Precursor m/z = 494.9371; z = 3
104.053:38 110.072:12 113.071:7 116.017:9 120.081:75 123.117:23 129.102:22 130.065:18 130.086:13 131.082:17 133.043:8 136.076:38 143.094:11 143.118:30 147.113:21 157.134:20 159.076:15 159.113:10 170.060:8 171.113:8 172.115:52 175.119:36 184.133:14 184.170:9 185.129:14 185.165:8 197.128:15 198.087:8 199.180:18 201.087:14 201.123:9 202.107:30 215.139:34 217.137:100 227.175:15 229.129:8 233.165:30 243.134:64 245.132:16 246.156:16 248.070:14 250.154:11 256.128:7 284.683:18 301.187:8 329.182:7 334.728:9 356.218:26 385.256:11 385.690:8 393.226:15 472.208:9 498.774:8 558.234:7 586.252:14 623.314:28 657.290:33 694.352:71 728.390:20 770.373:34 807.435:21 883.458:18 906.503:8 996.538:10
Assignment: MILELLLANHC[+57.0215]R
ID confidence: confident
Calculated mass: 1481.7847 Da
Precursor mass error: +3.2 ppm
Bonds covered: 8 of 11
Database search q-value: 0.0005
Protein: Hydrogenase, Fe-only (Cthe_0430, A3DCI9)
Species: Acetivibrio thermocellus
Precursor neutral mass: 1481.789 Da
Order taken from the database: M1-I2, L3-E4, H10-C11
Labelled peaks: Imm-M 104.05, Imm-H 110.07, Imm-C(cam) 133.04, y1 175.12, a2 217.14, b2 245.13, internal ILE 356.22, y6^2+ 385.69, y3 472.21, y8^2+ 498.77, y4 586.25, y5 657.29, y6 770.37, y7 883.46, y8 996.54

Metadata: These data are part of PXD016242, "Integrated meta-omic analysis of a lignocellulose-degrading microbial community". The sample: organism: SEM1b microbial consortium (Ruminiclostridium thermocellum, Coprothermobacter proteolyticus, Methanothermobacter thermautotrophicus and others); material: cells from culture; medium: spruce cellulose medium; time: 13 h. The digesting enzyme was trypsin. MS instrument: Q Exactive | fragmentation: HCD.